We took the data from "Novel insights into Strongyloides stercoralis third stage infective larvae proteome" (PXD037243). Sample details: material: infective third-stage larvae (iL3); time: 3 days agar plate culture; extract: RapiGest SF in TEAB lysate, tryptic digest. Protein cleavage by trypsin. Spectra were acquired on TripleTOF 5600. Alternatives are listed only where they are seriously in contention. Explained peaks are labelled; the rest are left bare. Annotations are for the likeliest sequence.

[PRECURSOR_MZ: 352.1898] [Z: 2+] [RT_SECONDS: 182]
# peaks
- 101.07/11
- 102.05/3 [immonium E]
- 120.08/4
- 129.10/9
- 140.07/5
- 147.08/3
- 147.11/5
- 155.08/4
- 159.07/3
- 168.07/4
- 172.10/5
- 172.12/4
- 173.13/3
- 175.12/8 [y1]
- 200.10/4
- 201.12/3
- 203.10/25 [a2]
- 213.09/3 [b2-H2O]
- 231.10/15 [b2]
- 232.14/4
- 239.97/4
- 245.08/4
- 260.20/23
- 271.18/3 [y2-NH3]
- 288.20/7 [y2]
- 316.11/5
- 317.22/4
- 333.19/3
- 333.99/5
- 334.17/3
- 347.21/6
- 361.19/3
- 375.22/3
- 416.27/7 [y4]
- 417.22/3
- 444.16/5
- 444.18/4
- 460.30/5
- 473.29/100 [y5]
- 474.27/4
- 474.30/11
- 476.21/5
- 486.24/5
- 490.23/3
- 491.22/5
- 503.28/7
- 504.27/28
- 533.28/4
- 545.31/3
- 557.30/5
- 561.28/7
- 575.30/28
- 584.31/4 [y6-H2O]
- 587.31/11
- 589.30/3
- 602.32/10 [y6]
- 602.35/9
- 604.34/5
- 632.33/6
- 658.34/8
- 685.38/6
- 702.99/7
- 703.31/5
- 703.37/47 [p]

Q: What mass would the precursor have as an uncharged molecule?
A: 702.365 Da, found by subtracting 1.00728 from the m/z and multiplying the difference by 2.

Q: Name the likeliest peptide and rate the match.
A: TEGGAIR
Assignment confidence: 0.98

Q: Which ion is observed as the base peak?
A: The ion at m/z 473.29 is y5, corresponding to the last 5 residues (GGAIR), charge 1+.

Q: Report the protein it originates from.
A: Lipoprotein (A0A0K0EI90), residues 260 to 266.

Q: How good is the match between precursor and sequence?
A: We calculate m/z 352.1903, so the error is -1.4 ppm.